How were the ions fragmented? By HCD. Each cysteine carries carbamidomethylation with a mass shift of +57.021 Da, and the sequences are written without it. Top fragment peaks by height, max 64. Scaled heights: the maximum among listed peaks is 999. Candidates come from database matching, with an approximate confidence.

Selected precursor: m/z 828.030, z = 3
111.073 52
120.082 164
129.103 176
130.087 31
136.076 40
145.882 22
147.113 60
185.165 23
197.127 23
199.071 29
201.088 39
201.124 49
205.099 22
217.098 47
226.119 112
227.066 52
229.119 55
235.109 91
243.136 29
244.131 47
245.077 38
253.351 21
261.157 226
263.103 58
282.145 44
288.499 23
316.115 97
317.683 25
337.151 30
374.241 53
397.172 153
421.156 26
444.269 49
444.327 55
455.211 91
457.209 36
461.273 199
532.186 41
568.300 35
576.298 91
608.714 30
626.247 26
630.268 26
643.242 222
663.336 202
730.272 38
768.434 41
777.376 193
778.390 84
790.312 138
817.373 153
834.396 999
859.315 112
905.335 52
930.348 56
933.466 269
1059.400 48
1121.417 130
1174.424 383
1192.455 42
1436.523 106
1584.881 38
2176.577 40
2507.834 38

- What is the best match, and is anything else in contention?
  FDPPSDMDSEAEDLVGNSDSLNK
Match confidence: 90%
Other possibilities: none in contention

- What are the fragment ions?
  147.11 is y(1), 261.16 is y(2), 374.24 is y(3), 461.27 is y(4), 576.30 is y(5), 663.34 is y(6), 777.38 is y(7), 834.40 is y(8), 933.47 is y(9), 263.10 is b(2), 457.21 is b(4), 790.31 is b(7), 905.34 is b(8), 1121.42 is b(10), 1192.46 is b(11), 1436.52 is b(13), 129.10 is y(1)-H2O, 130.09 is y(1)-NH3, 244.13 is y(2)-NH3, 817.37 is y(8)-NH3, 235.11 is a(2), 201.09 is int. EA, 201.12 is int. SL, 227.07 is int. ED-H2O, 229.12 is int. DL, 245.08 is int. ED, 282.15 is int. PPS, 316.12 is int. AED, 397.17 is int. DPPS, 643.24 is int. PPSDMD, 120.08 is imm(F)

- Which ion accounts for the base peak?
  Assignment for m/z 834.396: y(8), i.e. the last 8 residues (GNSDSLNK), charge 1+.